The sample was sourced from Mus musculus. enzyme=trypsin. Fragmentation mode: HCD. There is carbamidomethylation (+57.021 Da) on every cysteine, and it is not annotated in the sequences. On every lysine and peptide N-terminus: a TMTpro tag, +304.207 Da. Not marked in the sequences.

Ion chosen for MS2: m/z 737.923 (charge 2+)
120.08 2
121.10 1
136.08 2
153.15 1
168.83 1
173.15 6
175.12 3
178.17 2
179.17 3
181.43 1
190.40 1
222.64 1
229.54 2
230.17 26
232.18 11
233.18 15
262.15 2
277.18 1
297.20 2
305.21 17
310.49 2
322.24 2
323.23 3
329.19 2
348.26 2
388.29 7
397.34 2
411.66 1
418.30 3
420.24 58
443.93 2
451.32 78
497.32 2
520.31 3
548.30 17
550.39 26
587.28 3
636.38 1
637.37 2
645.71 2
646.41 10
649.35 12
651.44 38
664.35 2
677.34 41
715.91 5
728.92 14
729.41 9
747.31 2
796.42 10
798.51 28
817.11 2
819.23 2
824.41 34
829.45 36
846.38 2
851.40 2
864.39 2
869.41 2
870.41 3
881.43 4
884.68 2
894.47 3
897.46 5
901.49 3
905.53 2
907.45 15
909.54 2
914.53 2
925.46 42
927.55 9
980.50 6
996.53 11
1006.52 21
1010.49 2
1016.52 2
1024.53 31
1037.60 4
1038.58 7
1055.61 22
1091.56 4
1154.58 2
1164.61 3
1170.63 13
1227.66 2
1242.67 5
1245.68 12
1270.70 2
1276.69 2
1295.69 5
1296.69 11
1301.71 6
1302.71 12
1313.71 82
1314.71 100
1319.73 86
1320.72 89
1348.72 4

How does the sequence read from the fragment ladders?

A precursor at m/z 737.923 with charge 2+ means a neutral mass of 1473.831 Da.

y-ion series, C-terminus onward, starting at 19.018 (water plus a proton):
y1 451.32: +432.30 = K(+304.21)
y2 550.39: +99.07 = V
y3 651.44: +101.05 = T
y4 798.51: +147.07 = F
y5 927.55: +129.04 = E
y6 1055.61: +128.06 = Q
Last y -> MH+ (whole peptide): 419.23 = D with the terminal +304.21

b ions read from the N-terminal end; the starting point is a proton (1.007):
b1 420.24: +419.23 = D with the terminal +304.21
b2 548.30: +128.06 = Q
b3 677.34: +129.04 = E
b4 824.41: +147.07 = F
b5 925.46: +101.05 = T
b6 1024.53: +99.07 = V
From the last b ion to the whole peptide (MH+, less water): 432.30 = K(+304.21)

Spectrum assigned to DQEFTVK (calc. 1473.832 Da).

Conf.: 99%
Marked peaks:
| m/z | ion |
|---|---|
| 120.08 | F immonium |
| 305.21 | cleaved tag |
| 420.24 | b1 |
| 451.32 | y1 |
| 520.31 | a2 |
| 548.30 | b2 |
| 550.39 | y2 |
| 649.35 | a3 |
| 651.44 | y3 |
| 677.34 | b3 |
| 728.92 | precursor-18^2 |
| 729.41 | precursor-17^2 |
| 796.42 | a4 |
| 798.51 | y4 |
| 824.41 | b4 |
| 897.46 | a5 |
| 907.45 | b5-18 |
| 909.54 | y5-18 |
| 925.46 | b5 |
| 927.55 | y5 |
| 996.53 | a6 |
| 1006.52 | b6-18 |
| 1024.53 | b6 |
| 1037.60 | y6-18 |
| 1038.58 | y6-17 |
| 1055.61 | y6 |